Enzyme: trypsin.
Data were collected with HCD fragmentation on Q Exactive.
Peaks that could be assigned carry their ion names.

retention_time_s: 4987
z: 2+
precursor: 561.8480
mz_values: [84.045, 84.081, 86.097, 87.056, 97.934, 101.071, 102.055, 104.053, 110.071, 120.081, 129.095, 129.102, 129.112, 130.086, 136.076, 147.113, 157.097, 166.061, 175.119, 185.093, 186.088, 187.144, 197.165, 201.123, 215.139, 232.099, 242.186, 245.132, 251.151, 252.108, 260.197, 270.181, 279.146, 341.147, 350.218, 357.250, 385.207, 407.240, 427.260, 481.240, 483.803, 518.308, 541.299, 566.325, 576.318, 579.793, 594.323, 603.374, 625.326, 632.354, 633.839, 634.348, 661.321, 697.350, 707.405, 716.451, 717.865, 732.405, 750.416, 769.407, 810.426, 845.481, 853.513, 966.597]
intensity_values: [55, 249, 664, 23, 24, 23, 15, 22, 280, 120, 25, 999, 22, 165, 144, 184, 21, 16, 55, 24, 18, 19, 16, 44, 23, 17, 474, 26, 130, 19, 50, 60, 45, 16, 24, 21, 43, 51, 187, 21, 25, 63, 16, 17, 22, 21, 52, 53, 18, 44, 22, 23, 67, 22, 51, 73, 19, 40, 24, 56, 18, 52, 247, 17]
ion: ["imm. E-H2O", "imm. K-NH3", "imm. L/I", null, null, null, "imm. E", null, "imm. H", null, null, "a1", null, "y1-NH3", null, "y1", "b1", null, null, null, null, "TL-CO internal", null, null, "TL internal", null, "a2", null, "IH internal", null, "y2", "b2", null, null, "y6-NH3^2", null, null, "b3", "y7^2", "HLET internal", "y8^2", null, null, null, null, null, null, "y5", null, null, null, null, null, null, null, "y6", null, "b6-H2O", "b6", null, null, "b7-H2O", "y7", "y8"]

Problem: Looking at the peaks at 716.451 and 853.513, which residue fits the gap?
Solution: It works out to 137.062, which fits histidine (H) (residue mass 137.059).

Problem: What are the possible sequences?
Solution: (cam)-VIHLETLLK
How sure: 0.90
Alternative assignments: none in contention

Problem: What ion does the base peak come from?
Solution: m/z 129.102 represents a1, namely the first residue (V), charge 1+, minus CO.

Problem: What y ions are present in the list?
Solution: y1, y2, y5, y6, y7 and y8.